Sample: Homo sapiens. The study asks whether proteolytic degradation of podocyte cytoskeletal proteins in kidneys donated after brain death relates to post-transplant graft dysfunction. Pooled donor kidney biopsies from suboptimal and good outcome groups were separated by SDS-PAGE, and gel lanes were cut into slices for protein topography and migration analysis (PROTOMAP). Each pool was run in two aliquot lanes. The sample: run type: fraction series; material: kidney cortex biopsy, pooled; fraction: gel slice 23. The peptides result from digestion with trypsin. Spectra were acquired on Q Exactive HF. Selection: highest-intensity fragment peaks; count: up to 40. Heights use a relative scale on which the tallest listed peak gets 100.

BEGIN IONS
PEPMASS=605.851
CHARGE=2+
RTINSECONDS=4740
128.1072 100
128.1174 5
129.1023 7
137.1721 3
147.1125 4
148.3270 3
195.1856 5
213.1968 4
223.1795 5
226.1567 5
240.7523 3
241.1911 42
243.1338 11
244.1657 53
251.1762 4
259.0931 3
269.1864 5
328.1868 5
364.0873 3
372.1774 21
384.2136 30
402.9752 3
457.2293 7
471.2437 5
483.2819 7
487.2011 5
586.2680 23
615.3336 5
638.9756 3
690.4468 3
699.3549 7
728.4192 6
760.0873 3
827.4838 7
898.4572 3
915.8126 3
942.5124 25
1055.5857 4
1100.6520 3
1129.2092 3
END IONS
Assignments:
- 128.1072: a1
- 129.1023: y1-H2O
- 147.1125: y1
- 226.1567: y2-H2O
- 241.1911: a2
- 243.1338: int LE
- 244.1657: y2
- 251.1762: b2-H2O
- 259.0931: int EE
- 269.1864: b2
- 328.1868: int LDV
- 372.1774: int LEE
- 384.2136: b3
- 457.2293: int DVLE
- 471.2437: int VLEE
- 483.2819: b4
- 615.3336: y5
- 728.4192: y6
- 827.4838: y7
- 942.5124: y8
Top candidate: [+42.0106]-ILDVLEEIPK (90%)
Chemical formula: C56H95N11O18 | Backbone bonds with an ion: 6 of 9 | Source protein: NADH dehydrogenase [ubiquinone] 1 alpha subcomplex subunit 5 (NDUFA5, Q16718) | Position in protein: 31-40 | Taxon: Homo sapiens | Observed mass: 1209.687 Da